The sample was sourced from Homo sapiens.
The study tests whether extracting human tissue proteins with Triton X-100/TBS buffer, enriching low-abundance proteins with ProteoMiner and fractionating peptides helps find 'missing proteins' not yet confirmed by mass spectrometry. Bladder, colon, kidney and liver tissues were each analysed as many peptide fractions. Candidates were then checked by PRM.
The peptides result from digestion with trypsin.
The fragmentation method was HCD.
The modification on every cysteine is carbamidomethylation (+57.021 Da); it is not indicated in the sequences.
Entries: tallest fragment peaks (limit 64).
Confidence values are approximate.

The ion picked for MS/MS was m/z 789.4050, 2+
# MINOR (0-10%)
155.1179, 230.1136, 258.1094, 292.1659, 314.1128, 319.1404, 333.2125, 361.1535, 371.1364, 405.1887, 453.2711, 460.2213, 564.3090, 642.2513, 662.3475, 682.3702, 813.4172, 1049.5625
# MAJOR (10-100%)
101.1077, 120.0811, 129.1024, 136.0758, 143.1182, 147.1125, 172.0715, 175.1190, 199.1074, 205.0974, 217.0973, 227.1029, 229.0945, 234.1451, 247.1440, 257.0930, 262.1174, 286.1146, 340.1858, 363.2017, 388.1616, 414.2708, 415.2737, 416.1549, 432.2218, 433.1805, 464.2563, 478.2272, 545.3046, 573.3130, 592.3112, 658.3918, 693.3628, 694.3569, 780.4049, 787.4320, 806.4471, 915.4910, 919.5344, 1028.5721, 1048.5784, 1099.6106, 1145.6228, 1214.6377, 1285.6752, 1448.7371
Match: KYADALQEIIQER via the M+1 peak (prob. 90%)
PTMs: none; Elemental formula: C69H113N19O23; Calculated mass: 1575.8257 Da; Explained intensity: 41%; Backbone bonds with an ion: 11 of 12
Labelled peaks: 1145.6228 is b10; 1285.6752 is y11; 1448.7371 is y12; 1099.6106 is y9; 915.4910 is y7; 1214.6377 is y10; 1028.5721 is y8; 787.4320 is y6; 175.1190 is y1; 432.2218 is y3; 545.3046 is y4; 136.0758 is Imm-Y; 573.3130 is b10++; 658.3918 is y5; 478.2272 is b4; 363.2017 is b3; 101.1077 is a1; 780.4049 is precursor-NH3++; 292.1659 is b2; 230.1136 is QE-CO internal; 564.3090 is b10-H2O++; 662.3475 is b6; 258.1094 is QE internal
Likely interfering peptide: FGGGNPELLTQMVSK, 2+, precursor 789.40. Ions: 147.1125 is y1; 205.0974 is b2; 234.1451 is y2; 262.1174 is b3; 319.1404 is b4; 333.2125 is y3; 433.1805 is b5; 464.2563 is y4; 592.3112 is y5; 693.3628 is y6; 806.4471 is y7; 919.5344 is y8